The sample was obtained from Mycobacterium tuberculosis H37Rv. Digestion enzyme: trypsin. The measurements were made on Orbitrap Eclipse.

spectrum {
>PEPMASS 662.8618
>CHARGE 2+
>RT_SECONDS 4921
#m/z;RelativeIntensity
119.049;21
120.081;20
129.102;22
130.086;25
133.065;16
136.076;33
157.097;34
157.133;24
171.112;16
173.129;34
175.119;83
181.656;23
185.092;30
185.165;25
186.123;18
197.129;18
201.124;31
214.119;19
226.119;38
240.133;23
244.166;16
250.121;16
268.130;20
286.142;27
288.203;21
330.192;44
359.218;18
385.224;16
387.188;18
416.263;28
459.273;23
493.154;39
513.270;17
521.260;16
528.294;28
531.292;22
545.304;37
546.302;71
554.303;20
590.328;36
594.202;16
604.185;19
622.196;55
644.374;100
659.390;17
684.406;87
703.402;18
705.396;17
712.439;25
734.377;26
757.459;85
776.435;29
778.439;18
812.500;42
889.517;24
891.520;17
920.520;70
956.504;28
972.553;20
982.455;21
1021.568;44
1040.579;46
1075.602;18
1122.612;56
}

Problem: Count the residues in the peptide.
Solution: Number of residues: 12.

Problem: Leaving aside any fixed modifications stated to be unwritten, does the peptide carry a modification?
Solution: None.

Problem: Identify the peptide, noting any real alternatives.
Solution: {"TTTTYLVEAGLR": 0.99}

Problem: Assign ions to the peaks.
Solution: 644.374: y6 | 757.459: y7 | 175.119: y1 | 920.520: y8 | 1122.612: y10 | 1021.568: y9 | 545.304: y5 | 136.076: Imm-Y | 185.092: b2-H2O | 416.263: y4 | 286.142: b3-H2O | 288.203: y2 | 387.188: b4-H2O

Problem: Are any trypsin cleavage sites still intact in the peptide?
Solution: Count: 0.

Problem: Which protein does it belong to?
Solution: UDP-N-acetylmuramoyl-L-alanyl-D-glutamate--2,6-diaminopimelate ligase (murE, P9WJL3), residues 158 to 169.